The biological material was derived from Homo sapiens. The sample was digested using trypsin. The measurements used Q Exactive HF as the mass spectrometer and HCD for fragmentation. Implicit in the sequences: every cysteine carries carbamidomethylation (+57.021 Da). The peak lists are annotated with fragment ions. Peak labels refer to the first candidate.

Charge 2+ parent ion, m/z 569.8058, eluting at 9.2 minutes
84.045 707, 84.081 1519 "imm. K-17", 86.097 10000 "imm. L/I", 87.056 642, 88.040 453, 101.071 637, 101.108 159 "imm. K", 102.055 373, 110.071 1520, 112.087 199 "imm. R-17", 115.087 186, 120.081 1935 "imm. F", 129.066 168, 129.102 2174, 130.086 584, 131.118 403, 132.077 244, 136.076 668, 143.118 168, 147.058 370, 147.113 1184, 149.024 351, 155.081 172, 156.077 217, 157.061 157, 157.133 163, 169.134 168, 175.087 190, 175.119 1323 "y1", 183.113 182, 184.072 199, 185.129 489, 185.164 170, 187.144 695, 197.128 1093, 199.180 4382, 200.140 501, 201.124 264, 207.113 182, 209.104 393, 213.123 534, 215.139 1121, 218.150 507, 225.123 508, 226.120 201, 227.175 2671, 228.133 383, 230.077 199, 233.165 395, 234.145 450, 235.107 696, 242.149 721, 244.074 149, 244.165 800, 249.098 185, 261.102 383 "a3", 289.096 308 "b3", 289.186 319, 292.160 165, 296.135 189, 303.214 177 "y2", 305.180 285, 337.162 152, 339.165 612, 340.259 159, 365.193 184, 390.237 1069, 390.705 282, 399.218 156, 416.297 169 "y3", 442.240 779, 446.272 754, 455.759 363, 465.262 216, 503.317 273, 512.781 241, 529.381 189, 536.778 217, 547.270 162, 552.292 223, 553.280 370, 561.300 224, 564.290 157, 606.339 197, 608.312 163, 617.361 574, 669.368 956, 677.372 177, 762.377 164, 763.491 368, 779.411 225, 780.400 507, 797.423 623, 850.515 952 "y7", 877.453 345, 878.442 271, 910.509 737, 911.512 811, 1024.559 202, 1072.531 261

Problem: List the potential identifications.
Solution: CAGSSLFLKR
Posterior probability: 0.95

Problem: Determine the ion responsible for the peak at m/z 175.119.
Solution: What appears at m/z 175.119 is y1, namely the last residue (R), charge 1+.

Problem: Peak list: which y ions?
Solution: y1, y2, y3 and y7.

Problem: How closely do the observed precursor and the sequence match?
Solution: The theoretical value, m/z 569.8055, yields a relative error of +0.5 ppm.